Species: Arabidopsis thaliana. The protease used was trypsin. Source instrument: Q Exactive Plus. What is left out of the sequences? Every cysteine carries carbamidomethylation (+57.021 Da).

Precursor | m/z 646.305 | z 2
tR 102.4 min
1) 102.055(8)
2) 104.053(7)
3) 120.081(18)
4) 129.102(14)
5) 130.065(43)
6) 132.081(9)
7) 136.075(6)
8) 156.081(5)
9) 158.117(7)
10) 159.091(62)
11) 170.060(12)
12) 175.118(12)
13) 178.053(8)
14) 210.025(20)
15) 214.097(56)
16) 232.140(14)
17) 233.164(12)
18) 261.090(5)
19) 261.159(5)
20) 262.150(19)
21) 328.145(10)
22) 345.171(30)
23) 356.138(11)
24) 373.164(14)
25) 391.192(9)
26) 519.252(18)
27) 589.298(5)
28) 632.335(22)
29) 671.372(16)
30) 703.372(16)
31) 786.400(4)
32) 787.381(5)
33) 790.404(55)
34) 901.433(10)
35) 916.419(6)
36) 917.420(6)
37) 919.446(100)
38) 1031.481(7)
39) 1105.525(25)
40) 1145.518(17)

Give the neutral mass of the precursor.
It is 1290.595 Da, since (m/z − 1.00728) × 2 gives that value.

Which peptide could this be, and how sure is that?
WWESALQESR
Est. probability: 99%

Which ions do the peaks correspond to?
102.055 = E immonium | 159.091 = W immonium | 175.118 = y1 | 262.150 = y2 | 345.171 = a2 | 373.164 = b2 | 391.192 = y3 | 519.252 = y4 | 632.335 = y5 | 703.372 = y6 | 790.404 = y7 | 919.446 = y8 | 1105.525 = y9

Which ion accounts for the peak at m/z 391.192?
m/z 391.192 represents y3, namely the last 3 residues (ESR), charge 1+.

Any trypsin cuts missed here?
Count: 0.

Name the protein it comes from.
Beta-glucuronidase (gus, Q93VY4), residues 34 to 43.